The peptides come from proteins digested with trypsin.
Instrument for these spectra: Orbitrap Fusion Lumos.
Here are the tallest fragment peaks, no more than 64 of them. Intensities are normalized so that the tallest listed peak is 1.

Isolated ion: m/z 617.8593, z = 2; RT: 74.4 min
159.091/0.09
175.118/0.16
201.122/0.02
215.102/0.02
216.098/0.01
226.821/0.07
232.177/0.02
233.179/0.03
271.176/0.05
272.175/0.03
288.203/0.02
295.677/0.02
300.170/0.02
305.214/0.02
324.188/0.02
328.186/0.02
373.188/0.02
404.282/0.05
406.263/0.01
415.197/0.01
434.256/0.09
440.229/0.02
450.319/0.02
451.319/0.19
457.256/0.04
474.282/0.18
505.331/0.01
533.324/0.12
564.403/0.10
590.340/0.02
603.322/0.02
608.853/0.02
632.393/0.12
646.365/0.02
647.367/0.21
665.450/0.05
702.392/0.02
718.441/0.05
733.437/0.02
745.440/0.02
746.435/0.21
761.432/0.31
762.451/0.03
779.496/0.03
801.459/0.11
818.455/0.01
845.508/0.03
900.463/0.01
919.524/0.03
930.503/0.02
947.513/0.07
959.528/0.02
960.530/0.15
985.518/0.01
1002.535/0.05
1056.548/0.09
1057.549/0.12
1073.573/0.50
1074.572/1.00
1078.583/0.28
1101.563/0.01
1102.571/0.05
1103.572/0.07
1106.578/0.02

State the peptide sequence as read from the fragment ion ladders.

Precursor record: m/z 617.8593 | charge 2+ | neutral mass 1233.704 Da.

y fragments, read from the C-terminus, starting with one water and one proton (19.018):
y1 175.118: +156.100 = R
y2 288.203: +113.085 = L/I
y3 474.282: +186.079 = W
y4 603.322: +129.040 = E
y5 702.392: +99.070 = V
y6 801.459: +99.067 = V
Subtracting the last y ion from MH+: 433.25 = E with the terminal +304.21

b series from the N-terminal end, starting value H+ (1.007):
b1 434.256: +433.249 = E with the terminal +304.21
b2 533.324: +99.068 = V
b3 632.393: +99.069 = V
b4 761.432: +129.039 = E
b5 947.513: +186.081 = W
Delta (MH+ - H2O - last b): 269.19 = a gap (could be L/I + R, in either order)

matched_peptide = [TMTpro]-EVVEWLR; calculated_mass = 1233.704 Da. Note that the steps do not separate L from I.

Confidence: very high, 99%
Peak labels:
159.091 → W immonium
175.118 → y1
271.176 → y2-NH3
288.203 → y2
305.214 → tag ion
328.186 → int. VVE
406.263 → a1
415.197 → int. VEW
434.256 → b1
457.256 → y3-NH3
474.282 → y3
505.331 → a2
533.324 → b2
603.322 → y4
608.853 → precursor-H2O^2
632.393 → b3
702.392 → y5
733.437 → a4
761.432 → b4
801.459 → y6
919.524 → a5
947.513 → b5
Probably co-isolated: [TMTpro]-VEGGVVDLNTLK[TMTpro] [z=3] - y1 451.319, y2 564.403, b4 647.367, y3 665.450, b5 746.435, y4 779.496, b6 845.508, b7 960.530